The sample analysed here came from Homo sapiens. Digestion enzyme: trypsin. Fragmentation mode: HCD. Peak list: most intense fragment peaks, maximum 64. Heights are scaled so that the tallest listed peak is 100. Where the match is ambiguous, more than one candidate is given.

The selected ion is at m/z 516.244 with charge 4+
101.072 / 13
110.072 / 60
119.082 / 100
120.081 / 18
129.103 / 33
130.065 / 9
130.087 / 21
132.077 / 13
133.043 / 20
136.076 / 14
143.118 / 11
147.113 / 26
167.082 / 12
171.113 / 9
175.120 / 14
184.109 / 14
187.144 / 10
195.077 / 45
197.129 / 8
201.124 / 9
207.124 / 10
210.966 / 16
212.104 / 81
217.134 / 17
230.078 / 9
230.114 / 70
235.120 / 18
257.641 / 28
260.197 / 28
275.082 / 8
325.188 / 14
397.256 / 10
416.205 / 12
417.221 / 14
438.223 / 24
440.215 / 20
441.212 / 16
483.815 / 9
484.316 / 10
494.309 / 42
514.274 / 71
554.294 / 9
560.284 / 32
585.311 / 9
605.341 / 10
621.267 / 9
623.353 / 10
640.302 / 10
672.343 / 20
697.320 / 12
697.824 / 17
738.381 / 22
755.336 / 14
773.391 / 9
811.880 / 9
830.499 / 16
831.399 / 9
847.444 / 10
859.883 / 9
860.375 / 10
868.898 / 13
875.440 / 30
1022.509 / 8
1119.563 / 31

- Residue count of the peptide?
  17 residues in total.

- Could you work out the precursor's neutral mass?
  2060.947 Da [(m/z − 1.00728) × 4].

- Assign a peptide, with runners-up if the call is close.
  TQPNLDNC(cam)PFHDQ(deam)PHLK 0.99

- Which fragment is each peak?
  immonium Q (101.072), immonium H (110.072), immonium F (120.081), y(1)-18 (129.103), y(1)-17 (130.087), immonium C(cam) (133.043), y(1) (147.113), internal PH-28 (207.124), b(2)-18 (212.104), internal DN (230.078), b(2) (230.114), internal PH (235.120), y(2) (260.197), internal NC(cam) (275.082), internal PNL (325.188), y(3) (397.256), y(7)(2+) (438.223), internal PNLD (440.215), b(4) (441.212), y(4) (494.309), b(5) (554.294), y(9)(2+) (560.284), y(5) (623.353), y(10)(2+) (640.302), y(11)(2+) (697.320), y(11)(2+) iso1 (697.824), y(6) (738.381), y(14)-17(2+) (859.883), y(7) (875.440), y(8) (1022.509), y(9) (1119.563)

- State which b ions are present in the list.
  b2, b4 and b5.

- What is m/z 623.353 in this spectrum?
  m/z 623.353: y(5), the last 5 residues (QPHLK), charge 1+.

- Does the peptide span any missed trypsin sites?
  No missed cleavages.